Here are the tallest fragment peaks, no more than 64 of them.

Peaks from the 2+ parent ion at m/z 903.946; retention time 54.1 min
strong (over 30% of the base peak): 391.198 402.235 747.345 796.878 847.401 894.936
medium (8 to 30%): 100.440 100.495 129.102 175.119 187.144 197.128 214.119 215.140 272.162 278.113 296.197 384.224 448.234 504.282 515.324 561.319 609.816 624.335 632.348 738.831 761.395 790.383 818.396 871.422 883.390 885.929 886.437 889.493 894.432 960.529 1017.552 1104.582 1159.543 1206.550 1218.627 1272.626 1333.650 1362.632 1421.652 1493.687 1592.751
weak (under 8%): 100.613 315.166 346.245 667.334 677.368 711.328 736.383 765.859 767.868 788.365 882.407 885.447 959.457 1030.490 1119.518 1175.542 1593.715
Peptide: ITVC(cam)DNSGAKEALC(cam)IR
Assignment confidence: 0.75
Competing matches: LTVC(cam)DNSGAKEALC(cam)IR, probability 0.25
Neutral mass: 1805.877 Da
Fragment annotation, taking the likeliest candidate: y1 = 175.119; a2 = 187.144; b2-H2O = 197.128; b2 = 215.140; b3-H2O = 296.197; y3 = 448.234; y4 = 561.319; y11^2 = 609.816; y5 = 632.348; y12^2 = 667.334; y13-NH3^2 = 738.831; y13^2 = 747.345; y6 = 761.395; y14-NH3^2 = 788.365; y14^2 = 796.878; y15^2 = 847.401; y7 = 889.493; precursor-H2O^2 = 894.936; y8 = 960.529; y9 = 1017.552; y10 = 1104.582; b11 = 1175.542; y11 = 1218.627; y12 = 1333.650; y13 = 1493.687; y14 = 1592.751

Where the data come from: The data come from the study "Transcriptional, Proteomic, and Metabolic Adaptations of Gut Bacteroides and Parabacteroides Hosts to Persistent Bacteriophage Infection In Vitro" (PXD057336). The proteins had been digested by trypsin. Run on Orbitrap Exploris 480, fragmented with HCD.